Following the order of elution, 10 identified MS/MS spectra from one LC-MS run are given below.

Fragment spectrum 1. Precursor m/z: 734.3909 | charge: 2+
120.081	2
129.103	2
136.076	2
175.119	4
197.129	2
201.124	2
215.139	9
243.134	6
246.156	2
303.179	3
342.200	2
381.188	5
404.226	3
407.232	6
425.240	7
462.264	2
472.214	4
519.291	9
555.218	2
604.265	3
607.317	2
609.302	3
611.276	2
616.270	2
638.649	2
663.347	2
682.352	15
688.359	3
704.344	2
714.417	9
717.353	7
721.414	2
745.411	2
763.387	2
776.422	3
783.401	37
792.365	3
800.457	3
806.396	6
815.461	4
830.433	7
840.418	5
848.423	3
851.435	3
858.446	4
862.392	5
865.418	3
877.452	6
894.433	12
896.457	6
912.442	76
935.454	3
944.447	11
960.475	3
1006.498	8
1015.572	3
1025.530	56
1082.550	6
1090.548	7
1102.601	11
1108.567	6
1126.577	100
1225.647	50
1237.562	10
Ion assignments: 175.119 = y1; 462.264 = y4; 519.291 = y5; 682.352 = y6; 783.401 = y7; 912.442 = y8; 1025.530 = y9; 1126.577 = y10; 1225.647 = y11; 243.134 = b2; 342.200 = b3; 894.433 = y8-H2O; 1108.567 = y10-H2O; 425.240 = b4-H2O; 215.139 = a2; 201.124 = int VT; 136.076 = immonium Y
Sequence: EIVTLETYGSLSR
Est. probability: 0.99
Precursor error: +3.8 ppm; Intensity explained: 67%; Backbone bonds with an ion: 9 of 12; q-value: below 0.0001; Organism: Toxoplasma gondii

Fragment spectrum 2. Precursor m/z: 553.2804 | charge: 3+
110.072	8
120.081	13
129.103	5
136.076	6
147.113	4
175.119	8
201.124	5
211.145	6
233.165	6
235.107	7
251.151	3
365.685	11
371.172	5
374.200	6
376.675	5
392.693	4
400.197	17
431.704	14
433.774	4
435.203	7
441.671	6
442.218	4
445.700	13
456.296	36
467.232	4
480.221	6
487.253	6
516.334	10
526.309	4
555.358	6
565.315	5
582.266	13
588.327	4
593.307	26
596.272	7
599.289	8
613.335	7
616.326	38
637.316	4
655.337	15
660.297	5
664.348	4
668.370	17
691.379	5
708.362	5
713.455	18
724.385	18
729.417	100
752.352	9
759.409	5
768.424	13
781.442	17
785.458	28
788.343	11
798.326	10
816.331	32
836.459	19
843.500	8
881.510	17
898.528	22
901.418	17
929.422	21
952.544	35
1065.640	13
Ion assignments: 175.119 = y1; 456.296 = y4; 616.326 = y5; 729.417 = y6; 435.203 = b3; 582.266 = b4; 816.331 = b6; 929.422 = b7; 599.289 = y5-NH3; 798.326 = b6-H2O; 788.343 = a6; 120.081 = immonium F; 136.076 = immonium Y
Sequence: YRDFM[+15.9949]SLLC[+57.0215]PIAR
Est. probability: 0.99
Precursor error: +4.7 ppm; Intensity explained: 37%; Backbone bonds with an ion: 7 of 12; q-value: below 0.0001; Organism: Toxoplasma gondii

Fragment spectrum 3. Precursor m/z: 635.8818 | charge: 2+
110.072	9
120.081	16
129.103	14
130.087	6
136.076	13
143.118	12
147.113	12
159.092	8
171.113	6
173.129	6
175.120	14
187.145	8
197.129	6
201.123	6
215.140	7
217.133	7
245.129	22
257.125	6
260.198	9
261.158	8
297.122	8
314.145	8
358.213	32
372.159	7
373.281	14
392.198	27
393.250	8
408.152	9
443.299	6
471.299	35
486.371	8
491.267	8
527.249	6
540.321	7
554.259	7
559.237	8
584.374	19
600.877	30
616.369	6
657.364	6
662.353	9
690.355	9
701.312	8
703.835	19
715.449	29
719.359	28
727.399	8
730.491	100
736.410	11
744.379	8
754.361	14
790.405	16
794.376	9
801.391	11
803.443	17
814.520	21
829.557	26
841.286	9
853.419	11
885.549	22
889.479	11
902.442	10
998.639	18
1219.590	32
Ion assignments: 147.113 = y1; 260.198 = y2; 373.281 = y3; 486.371 = y4; 730.491 = y6; 829.557 = y7; 314.145 = b3; 129.103 = y1-H2O; 130.087 = y1-NH3; 297.122 = b3-NH3; 358.213 = int PFI; 471.299 = int PFIL; 120.081 = immonium F
Sequence: ANQQVPFILIK
Est. probability: 0.99
Precursor error: +3.6 ppm; Intensity explained: 32%; Backbone bonds with an ion: 7 of 10; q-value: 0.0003; Organism: Toxoplasma gondii

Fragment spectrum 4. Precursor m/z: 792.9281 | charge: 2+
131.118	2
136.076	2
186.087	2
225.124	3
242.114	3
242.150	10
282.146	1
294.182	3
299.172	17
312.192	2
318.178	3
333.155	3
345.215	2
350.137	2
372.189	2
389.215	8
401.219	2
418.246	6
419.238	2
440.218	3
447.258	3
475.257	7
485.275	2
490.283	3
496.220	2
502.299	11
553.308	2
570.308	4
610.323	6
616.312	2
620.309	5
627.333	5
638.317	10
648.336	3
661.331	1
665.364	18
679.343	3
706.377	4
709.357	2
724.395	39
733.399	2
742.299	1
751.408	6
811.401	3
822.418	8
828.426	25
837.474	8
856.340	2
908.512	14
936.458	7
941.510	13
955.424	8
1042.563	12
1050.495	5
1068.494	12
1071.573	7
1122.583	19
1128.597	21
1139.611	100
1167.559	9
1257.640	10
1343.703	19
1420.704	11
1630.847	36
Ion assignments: 318.178 = y3; 389.215 = y4; 502.299 = y5; 665.364 = y6; 828.426 = y7; 941.510 = y8; 1042.563 = y9; 1139.611 = y10; 570.308 = y10^2; 1343.703 = y12; 242.150 = b2; 299.172 = b3; 372.189 = y4-NH3; 485.275 = y5-NH3; 648.336 = y6-NH3; 811.401 = y7-NH3; 1122.583 = y10-NH3; 225.124 = b2-NH3; 282.146 = b3-NH3; 186.087 = int QG; 294.182 = int PTL-H2O; 312.192 = int PTL; 333.155 = int QGF; 440.218 = int LYY; 475.257 = int PTLY; 638.317 = int PTLYY; 751.408 = int PTLYYL; 136.076 = immonium Y
Sequence: IQGFPTLYYLANGK
Est. probability: 0.99
Precursor error: +4.3 ppm; Intensity explained: 55%; Backbone bonds with an ion: 10 of 13; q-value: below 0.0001; Organism: Toxoplasma gondii
Another precursor seems to contribute: TTGIVLDSGDGVSHTVPIYEGYALPHAIMR, charge 4, m/z 793.16; its peaks: 490.283 = y4; 724.395 = y6; 837.474 = y7; 908.512 = y8; 1071.573 = y9; 1128.597 = y10; 1257.640 = y11; 1420.704 = y12; 1630.847 = y14

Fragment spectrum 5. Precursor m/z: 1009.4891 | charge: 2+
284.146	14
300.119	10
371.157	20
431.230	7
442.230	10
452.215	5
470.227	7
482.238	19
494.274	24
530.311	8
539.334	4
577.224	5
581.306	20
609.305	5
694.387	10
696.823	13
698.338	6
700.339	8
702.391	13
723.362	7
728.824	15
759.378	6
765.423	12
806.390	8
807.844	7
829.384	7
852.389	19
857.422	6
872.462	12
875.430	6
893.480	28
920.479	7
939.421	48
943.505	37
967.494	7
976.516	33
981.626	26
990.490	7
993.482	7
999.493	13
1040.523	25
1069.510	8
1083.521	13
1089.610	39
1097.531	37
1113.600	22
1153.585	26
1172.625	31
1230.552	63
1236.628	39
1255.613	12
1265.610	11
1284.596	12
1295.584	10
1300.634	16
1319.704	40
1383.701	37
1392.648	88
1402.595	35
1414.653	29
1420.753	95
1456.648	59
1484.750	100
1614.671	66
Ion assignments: 482.238 = y4; 581.306 = y5; 694.387 = y6; 765.423 = y7; 893.480 = y8; 1040.523 = y9; 1153.585 = y10; 1300.634 = y11; 300.119 = b3; 371.157 = b4; 470.227 = b5; 976.516 = y9-CH4SO; 1089.610 = y10-CH4SO; 1383.701 = y12-CH4SO; 1484.750 = y13-CH4SO; 452.215 = b5-H2O; 700.339 = b7-H2O; 442.230 = a5
Sequence: SPDAVTFM[+15.9949]LM[+15.9949]QAIVGSYR
Est. probability: 0.90
Precursor error: -0.6 ppm; Intensity explained: 30%; Backbone bonds with an ion: 11 of 17; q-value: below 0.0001; Organism: Toxoplasma gondii

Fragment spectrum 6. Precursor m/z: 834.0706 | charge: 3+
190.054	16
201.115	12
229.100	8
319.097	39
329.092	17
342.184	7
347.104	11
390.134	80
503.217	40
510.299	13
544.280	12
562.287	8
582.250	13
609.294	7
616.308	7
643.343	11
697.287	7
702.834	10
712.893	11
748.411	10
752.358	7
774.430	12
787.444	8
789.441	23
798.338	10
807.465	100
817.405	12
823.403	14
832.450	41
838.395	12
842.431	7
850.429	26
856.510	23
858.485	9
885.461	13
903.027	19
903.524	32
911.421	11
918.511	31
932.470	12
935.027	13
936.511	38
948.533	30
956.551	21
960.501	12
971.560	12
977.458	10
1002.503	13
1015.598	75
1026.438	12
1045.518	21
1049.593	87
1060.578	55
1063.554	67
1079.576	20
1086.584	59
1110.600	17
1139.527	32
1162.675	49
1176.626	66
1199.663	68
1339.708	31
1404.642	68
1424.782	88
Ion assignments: 582.250 = y5; 697.287 = y6; 798.338 = y7; 911.421 = y8; 1026.438 = y9; 1139.527 = y10; 1404.642 = y12; 702.834 = y12^2; 752.358 = y13^2; 850.429 = y15^2; 347.104 = b3; 329.092 = b3-H2O; 1045.518 = b19-NH3^2
Sequence: EC[+57.0215]GLPMLPVVHQLDITDSTSC[+57.0215]K
Est. probability: 0.90
Precursor error: +3.7 ppm; Intensity explained: 14%; Backbone bonds with an ion: 10 of 21; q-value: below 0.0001
Another precursor seems to contribute: SLEYLDLSFNQIAR, charge 2, m/z 834.94; its peaks: 748.411 = y6; 948.533 = y8; 1063.554 = y9; 1339.708 = y11

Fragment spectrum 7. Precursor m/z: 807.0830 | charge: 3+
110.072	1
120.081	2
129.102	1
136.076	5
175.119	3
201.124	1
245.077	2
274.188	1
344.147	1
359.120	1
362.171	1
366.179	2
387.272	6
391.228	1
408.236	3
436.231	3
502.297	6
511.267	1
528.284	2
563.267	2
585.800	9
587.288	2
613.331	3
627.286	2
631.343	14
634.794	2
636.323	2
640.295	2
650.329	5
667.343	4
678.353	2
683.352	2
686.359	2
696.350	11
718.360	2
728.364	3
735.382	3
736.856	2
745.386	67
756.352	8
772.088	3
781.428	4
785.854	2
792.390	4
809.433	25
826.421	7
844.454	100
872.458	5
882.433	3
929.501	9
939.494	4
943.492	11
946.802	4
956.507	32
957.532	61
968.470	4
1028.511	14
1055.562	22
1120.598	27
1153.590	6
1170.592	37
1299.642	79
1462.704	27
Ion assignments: 175.119 = y1; 274.188 = y2; 387.272 = y3; 502.297 = y4; 631.343 = y5; 745.386 = y6; 844.454 = y7; 957.532 = y8; 1120.598 = y9; 1153.590 = y19^2; 436.231 = b4; 696.350 = b6; 809.433 = b7; 956.507 = b8; 1055.562 = b9; 528.284 = b9^2; 1170.592 = b10; 585.800 = b10^2; 1299.642 = b11; 650.329 = b11^2; 1462.704 = b12; 613.331 = y5-H2O; 728.364 = y6-NH3; 408.236 = a4; 245.077 = int DE; 344.147 = int VDE; 359.120 = int NED; 362.171 = int FVD; 511.267 = int HPYL; 110.072 = immonium H; 120.081 = immonium F; 136.076 = immonium Y
Sequence: IANHPYLFVDEYLVNEDLVR
Est. probability: 0.99
Precursor error: +2.2 ppm; Intensity explained: 83%; Backbone bonds with an ion: 16 of 19; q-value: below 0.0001; Organism: Toxoplasma gondii

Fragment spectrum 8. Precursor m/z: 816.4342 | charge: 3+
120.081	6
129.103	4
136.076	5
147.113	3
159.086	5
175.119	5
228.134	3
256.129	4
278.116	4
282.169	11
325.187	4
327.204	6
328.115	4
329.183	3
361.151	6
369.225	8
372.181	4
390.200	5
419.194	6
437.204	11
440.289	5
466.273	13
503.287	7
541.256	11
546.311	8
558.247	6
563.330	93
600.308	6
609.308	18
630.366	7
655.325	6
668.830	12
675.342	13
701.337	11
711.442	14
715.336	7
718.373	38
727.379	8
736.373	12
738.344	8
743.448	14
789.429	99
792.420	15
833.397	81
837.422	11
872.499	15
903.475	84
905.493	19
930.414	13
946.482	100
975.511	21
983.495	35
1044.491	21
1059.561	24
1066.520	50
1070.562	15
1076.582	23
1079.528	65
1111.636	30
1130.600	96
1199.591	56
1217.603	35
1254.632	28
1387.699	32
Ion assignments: 175.119 = y1; 369.225 = y3; 466.273 = y4; 563.330 = y5; 282.169 = y5^2; 789.429 = y7; 903.475 = y8; 1066.520 = y9; 668.830 = y12^2; 440.289 = b5; 711.442 = b8; 1111.636 = b12; 546.311 = y5-NH3; 675.342 = y6-NH3; 228.134 = int LGG; 327.204 = int LGGV; 136.076 = immonium Y
Sequence: ILGGVISAISEAAAQYNPEPPPPR
Est. probability: 0.90
Precursor error: -2.0 ppm; Intensity explained: 33%; Backbone bonds with an ion: 10 of 23; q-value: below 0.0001; Organism: Homo sapiens
Another precursor seems to contribute: KLM[+15.9949]QLLEEDTVAILDSQLNEK, charge 3, m/z 816.10; its peaks: 147.113 = y1; 390.200 = y3; 503.287 = y4; 630.366 = b5; 718.373 = y6; 743.448 = b6; 833.397 = y7; 872.499 = b7; 946.482 = y8; 1217.603 = b10

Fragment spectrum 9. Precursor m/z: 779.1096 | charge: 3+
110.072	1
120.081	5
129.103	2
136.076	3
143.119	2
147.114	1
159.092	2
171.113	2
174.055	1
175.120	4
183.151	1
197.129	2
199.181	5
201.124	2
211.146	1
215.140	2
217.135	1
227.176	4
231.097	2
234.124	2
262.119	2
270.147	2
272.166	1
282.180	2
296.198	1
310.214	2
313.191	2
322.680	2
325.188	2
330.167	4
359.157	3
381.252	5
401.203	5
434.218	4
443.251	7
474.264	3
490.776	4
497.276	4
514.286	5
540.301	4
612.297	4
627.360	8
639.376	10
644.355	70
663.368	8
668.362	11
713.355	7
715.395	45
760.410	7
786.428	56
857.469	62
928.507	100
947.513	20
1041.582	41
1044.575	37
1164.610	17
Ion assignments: 175.120 = y1; 434.218 = y3; 644.355 = y5; 322.680 = y5^2; 715.395 = y6; 786.428 = y7; 857.469 = y8; 928.507 = y9; 1041.582 = y10; 227.176 = b2; 443.251 = b4; 627.360 = b6; 296.198 = b3-H2O; 199.181 = a2; 183.151 = int PL-CO; 197.129 = int PV; 201.124 = int LS; 211.146 = int PL; 215.140 = int LT; 231.097 = int TE; 282.180 = int IAP; 310.214 = int PVL; 330.167 = int LSE; 359.157 = int TEQ; 381.252 = int IAPV; 401.203 = int SEIA; 540.301 = int PVLTE; 668.362 = int PVLTEQ
Sequence: ILSEIAPVLTEQLAAAAPLVC[+57.0215]R
Est. probability: 0.98
Precursor error: +3.8 ppm; Intensity explained: 74%; Backbone bonds with an ion: 11 of 21; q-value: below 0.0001; Organism: Toxoplasma gondii

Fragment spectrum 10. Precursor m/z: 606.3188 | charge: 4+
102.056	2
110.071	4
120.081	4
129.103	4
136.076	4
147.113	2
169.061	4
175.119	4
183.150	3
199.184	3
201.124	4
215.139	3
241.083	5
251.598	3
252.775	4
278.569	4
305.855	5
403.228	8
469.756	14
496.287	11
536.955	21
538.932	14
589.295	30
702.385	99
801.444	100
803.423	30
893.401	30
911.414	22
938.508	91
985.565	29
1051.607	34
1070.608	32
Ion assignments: 175.119 = y1; 403.228 = y3; 589.295 = y5; 702.385 = y6; 801.444 = y7; 938.508 = y8; 469.756 = y8^2; 1051.607 = y9; 169.061 = b2-H2O; 911.414 = b8-H2O; 102.056 = a1; 201.124 = int VT; 110.071 = immonium H
Sequence: EGEELDKQVTELLHVIGEIDR
Est. probability: 0.90
Precursor error: +3.0 ppm; Intensity explained: 66%; Backbone bonds with an ion: 7 of 20; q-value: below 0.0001; Organism: Toxoplasma gondii

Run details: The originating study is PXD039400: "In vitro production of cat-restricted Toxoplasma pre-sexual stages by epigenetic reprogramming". Organisms in this study: Homo sapiens and Toxoplasma gondii RH. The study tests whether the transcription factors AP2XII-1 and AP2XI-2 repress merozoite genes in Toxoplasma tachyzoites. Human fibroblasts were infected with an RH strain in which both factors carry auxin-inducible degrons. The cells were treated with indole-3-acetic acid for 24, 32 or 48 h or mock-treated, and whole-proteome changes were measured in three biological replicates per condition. Recorded for this sample: strain: RH AP2XII-1 mAID / AP2XI-2 mAID; material: infected human foreskin fibroblast cells; genotype: AP2XII-1 and AP2XI-2 conditional double knockdown (auxin-inducible degron); treatment: indole-3-acetic acid (AP2 depletion); time: 48 h; medium: DMEM with 10% fetal bovine serum. The protein sample was treated with trypsin for digestion. Instrument for these spectra: Q Exactive HF.